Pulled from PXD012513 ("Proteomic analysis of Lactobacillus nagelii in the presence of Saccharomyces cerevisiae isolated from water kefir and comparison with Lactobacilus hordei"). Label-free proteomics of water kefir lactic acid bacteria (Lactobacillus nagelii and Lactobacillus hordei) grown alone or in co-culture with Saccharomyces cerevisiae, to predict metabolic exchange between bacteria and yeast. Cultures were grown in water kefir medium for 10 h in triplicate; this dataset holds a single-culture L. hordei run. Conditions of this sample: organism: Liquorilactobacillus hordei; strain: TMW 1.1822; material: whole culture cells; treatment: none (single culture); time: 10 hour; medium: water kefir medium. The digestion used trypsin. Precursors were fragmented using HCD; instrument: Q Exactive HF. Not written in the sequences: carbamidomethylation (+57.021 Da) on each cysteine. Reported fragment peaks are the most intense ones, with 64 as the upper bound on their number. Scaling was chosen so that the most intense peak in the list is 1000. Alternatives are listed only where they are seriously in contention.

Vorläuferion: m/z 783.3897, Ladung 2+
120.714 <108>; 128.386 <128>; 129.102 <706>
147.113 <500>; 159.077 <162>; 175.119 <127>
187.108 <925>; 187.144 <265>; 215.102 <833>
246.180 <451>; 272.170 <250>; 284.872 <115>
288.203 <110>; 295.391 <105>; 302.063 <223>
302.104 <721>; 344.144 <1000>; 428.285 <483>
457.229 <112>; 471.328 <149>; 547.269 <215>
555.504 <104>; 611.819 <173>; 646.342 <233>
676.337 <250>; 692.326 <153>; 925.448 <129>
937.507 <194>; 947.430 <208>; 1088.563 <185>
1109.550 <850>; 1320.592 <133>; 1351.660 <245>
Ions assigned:
ion	m/z
y1 +K	147.11
y2 +V	246.18
y5 +GDE	547.27
y6 +V	646.34
y8 +YK	937.51
y10 +GD	1109.55
y11²⁺ +L	611.82
y12 +E	1351.66
y12²⁺	676.34
b2 +DV	215.10
b3 +E	344.14
b4 +L	457.23
b12	1320.59
y1-H2O	129.10
a2	187.11
Hits:
1. DVELGDYKVGDEVK: secure, 99%
Modified residues: none
Monoisotopic mass: 1564.7621 Da
Precursor error: +1.8 ppm
Share of listed intensity explained: 65%
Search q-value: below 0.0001
Protein match: Large ribosomal subunit protein uL3 (rplC, A0A3Q8CWZ4)
Species: Liquorilactobacillus hordei
Precursor neutral mass: 1564.765 Da